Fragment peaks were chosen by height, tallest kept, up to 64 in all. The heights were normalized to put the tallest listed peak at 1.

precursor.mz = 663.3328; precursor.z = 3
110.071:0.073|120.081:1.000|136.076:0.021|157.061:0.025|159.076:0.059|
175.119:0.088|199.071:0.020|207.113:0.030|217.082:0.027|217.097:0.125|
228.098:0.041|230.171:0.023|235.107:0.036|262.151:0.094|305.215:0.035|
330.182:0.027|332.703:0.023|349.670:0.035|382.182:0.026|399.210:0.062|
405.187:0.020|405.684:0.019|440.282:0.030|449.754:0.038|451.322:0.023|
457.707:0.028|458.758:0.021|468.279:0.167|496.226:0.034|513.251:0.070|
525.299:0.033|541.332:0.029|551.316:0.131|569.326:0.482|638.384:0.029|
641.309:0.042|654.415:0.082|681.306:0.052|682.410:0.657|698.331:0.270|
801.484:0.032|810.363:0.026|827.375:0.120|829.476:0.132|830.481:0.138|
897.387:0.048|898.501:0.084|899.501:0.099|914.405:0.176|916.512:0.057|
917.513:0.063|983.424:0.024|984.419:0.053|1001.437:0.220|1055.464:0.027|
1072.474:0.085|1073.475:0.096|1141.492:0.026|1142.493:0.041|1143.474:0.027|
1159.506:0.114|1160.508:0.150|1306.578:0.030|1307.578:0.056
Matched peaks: [(175.119, "y1"), (262.151, "y2"), (399.210, "y3"), (513.251, "y4"), (641.309, "y5"), (698.331, "y6"), (349.670, "y6^2"), (827.375, "y7"), (914.405, "y8"), (457.707, "y8^2"), (1001.437, "y9"), (1072.474, "y10"), (1159.506, "y11"), (1306.578, "y12"), (468.279, "b1"), (569.326, "b2"), (682.410, "b3"), (829.476, "b4"), (916.512, "b5"), (382.182, "y3-NH3"), (496.226, "y4-NH3"), (681.306, "y6-NH3"), (405.187, "y7-H2O^2"), (897.387, "y8-NH3"), (983.424, "y9-H2O"), (984.419, "y9-NH3"), (1141.492, "y11-H2O"), (551.316, "b2-H2O"), (898.501, "b5-H2O"), (440.282, "a1"), (541.332, "a2"), (654.415, "a3"), (801.484, "a4"), (159.076, "internal SA"), (199.071, "internal SE-H2O"), (207.113, "internal FS-CO"), (217.082, "internal SE"), (217.097, "internal FS-H2O"), (235.107, "internal FS"), (110.071, "imm H"), (120.081, "imm F"), (136.076, "imm Y"), (305.215, "intact tag"), (830.481, "b4+i"), (917.513, "b5+i"), (1073.475, "y10+i"), (1160.508, "y11+i")]
Leading candidate: [TMTpro]-YTLFSASSEGQNHSR
Match confidence: secure, 99%
Modified residues: a TMTpro tag on the N-terminus
Bond coverage: 14 of 14
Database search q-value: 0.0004
Source protein: Gem-associated protein 5 (GEMIN5, Q8TEQ6)
Location: 321-335
Organism: Homo sapiens
Measured neutral mass: 1986.977 Da
Residues the ladder does not order: none

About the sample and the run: Source species: Homo sapiens. Recorded for this sample: material: cells. Protein cleavage by trypsin. The technique used to fragment the peptides was HCD.